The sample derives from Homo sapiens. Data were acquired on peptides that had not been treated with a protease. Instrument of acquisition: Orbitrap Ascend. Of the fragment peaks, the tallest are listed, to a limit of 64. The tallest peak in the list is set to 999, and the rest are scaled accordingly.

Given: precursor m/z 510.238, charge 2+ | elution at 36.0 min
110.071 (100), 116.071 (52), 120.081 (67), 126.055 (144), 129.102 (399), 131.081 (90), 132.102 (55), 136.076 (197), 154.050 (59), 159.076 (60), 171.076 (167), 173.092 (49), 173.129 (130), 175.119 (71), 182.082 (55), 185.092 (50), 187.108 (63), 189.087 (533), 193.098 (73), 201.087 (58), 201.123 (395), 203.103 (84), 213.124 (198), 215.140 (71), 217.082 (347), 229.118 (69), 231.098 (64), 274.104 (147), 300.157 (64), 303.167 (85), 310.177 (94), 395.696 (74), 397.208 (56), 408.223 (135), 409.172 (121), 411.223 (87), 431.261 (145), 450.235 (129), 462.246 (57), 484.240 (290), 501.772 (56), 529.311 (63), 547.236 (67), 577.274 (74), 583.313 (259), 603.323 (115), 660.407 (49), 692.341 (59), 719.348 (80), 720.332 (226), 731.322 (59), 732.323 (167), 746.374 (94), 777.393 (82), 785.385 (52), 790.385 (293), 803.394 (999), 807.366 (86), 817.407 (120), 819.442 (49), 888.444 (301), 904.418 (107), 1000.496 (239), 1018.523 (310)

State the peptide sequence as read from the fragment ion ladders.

The precursor has m/z 510.238 and charge 2+, which gives a neutral mass of 1018.461 Da.

Reading the y ions from the C-terminus, with water plus a proton (19.018) as the start:
y1 182.082: +163.064 = Y
y2 310.177: +128.095 = K
y3 397.208: +87.031 = S
y4 484.240: +87.032 = S
y5 583.313: +99.073 = V
y6 746.374: +163.061 = Y
y7 803.394: +57.020 = G
Subtracting the last y ion from MH+: 216.07 = possibly C + L/I, or D + T, or E + S

From the N-terminus, the b series, with one proton (1.007) as its origin:
b2 217.082: +216.075 = possibly C + L/I, or D + T, or E + S
b3 274.104: +57.022 = G

Together the steps give <216.075>GYVSSKY, with each open stretch written as its mass.

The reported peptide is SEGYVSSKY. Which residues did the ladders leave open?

216.075 Da is SE, whose residues add up to 216.075.
Peptide mass: 1018.461 Da (calculated).

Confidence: 99%
Ion assignments: 803.39 (y(7)), 189.09 (a(2)), 217.08 (b(2)), 484.24 (y(4)), 583.31 (y(5)), 136.08 (imm Y), 274.10 (b(3)), 746.37 (y(6)), 310.18 (y(2)), 303.17 (int. SSK), 397.21 (y(3)), 182.08 (y(1)), 785.39 (y(7)-H2O)